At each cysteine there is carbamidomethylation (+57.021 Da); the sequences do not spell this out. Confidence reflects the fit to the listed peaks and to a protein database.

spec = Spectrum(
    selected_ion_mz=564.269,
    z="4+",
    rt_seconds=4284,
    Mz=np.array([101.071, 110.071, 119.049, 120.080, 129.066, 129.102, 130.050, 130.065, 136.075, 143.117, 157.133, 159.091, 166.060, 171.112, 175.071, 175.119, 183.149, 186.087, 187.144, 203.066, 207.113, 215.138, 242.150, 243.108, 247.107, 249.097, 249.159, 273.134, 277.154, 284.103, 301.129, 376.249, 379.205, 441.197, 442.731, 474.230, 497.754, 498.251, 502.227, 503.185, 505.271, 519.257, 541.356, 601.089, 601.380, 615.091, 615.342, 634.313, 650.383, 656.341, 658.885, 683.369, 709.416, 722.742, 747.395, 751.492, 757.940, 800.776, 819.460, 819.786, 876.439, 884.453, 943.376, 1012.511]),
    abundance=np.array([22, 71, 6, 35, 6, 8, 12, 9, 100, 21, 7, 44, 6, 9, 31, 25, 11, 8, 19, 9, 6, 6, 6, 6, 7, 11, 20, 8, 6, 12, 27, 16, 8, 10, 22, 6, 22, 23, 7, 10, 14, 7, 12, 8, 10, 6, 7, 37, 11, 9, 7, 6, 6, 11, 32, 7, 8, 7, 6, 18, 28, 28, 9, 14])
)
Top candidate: DSYHPLDDWIQHIETTQR (confidence 99%)
PTMs: none; Chemical formula: C99H144N28O33; Calculated monoisotopic mass: 2253.0451 Da; Backbone bonds with an ion: 9 of 17; Organism: Mus musculus; Observed mass: 2253.047 Da
Annotation:
175.119  y1
505.271  y4
634.313  y5
747.395  y6
884.453  y7
442.731  y7²⁺
1012.511  y8
656.341  y10²⁺
876.439  y14²⁺
203.066  b2
503.185  b4
943.376  b8
497.754  y8-H2O²⁺
498.251  y8-NH3²⁺
175.071  a2
242.150  internal IQ
273.134  internal YH-CO
301.129  internal YH
379.205  internal IQH
441.197  internal PLDD
101.071  imm Q
110.071  imm H
136.075  imm Y
159.091  imm W

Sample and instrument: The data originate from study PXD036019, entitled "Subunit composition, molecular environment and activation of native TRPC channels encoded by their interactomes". Species listed for the study: Mus musculus and Rattus norvegicus. Experimental condition: material: brain plasma membrane-enriched fraction; genotype: TRPC1 knockout; treatment: affinity purification with anti-TRPC1 antibodies (1A+1B); extract: solubilised in ComplexioLyte CL-91. Digestion protease: trypsin.